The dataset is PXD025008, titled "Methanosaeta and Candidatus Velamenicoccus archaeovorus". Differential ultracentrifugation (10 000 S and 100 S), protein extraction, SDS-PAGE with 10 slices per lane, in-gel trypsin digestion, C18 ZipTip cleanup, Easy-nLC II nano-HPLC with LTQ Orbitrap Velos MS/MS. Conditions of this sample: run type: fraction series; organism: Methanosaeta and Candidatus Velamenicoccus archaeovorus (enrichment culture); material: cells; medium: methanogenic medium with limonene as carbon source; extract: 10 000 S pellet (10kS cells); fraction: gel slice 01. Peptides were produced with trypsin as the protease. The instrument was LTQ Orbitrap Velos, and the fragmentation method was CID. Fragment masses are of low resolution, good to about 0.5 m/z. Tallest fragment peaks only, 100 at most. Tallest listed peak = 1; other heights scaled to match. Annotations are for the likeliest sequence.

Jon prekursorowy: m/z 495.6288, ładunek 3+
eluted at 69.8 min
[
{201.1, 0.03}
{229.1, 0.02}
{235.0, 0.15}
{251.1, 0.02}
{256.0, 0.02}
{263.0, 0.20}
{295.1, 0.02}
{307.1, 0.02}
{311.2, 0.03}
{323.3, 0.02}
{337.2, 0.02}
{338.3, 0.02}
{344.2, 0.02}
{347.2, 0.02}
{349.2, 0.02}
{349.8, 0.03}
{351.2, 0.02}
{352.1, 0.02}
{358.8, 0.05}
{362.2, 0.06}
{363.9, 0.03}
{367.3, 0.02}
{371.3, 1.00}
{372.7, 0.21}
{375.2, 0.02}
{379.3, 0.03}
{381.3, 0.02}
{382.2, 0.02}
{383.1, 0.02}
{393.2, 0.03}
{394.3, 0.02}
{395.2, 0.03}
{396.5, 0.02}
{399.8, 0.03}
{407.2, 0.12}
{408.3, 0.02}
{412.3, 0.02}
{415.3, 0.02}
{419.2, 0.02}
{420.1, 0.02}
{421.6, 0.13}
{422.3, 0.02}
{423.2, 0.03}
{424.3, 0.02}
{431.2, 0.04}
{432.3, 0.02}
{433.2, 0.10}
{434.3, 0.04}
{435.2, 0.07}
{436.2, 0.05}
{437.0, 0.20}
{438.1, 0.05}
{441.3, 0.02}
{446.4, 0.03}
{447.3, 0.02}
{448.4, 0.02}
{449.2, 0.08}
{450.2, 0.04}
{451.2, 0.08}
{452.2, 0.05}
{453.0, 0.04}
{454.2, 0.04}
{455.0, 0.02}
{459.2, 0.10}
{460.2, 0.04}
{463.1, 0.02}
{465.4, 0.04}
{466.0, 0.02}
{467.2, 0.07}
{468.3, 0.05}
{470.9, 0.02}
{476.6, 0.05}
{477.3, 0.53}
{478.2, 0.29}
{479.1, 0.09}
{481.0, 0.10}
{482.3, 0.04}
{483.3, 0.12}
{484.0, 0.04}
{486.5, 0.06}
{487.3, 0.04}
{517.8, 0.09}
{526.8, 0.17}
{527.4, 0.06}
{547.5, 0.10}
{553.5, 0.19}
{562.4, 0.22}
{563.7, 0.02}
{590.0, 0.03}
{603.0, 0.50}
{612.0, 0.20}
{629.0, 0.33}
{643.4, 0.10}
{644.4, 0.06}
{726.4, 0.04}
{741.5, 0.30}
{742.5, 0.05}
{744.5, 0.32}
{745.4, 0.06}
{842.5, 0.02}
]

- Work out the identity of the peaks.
  235.0 is a2; 263.0 is b2; 344.2 is b3-H2O; 371.3 is y7++; 372.7 is b7++; 421.6 is b8++ or y8++; 433.2 is b4; 434.3 is b4 isotope; 517.8 is y10-H2O++; 526.8 is y10++; 553.5 is y11-H2O++; 562.4 is y11++; 603.0 is y12-H2O++; 612.0 is y12++; 643.4 is b6; 741.5 is y7; 742.5 is y7 isotope; 744.5 is b7; 745.4 is b7 isotope; 842.5 is y8

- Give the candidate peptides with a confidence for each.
  DFVAPLTPVVSVIK
Posterior probability: 0.99

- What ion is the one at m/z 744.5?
  Peak m/z 744.5 -> b7: the first 7 residues (DFVAPLT), charge 1+.

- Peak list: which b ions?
  b2, b4, b6 and b7.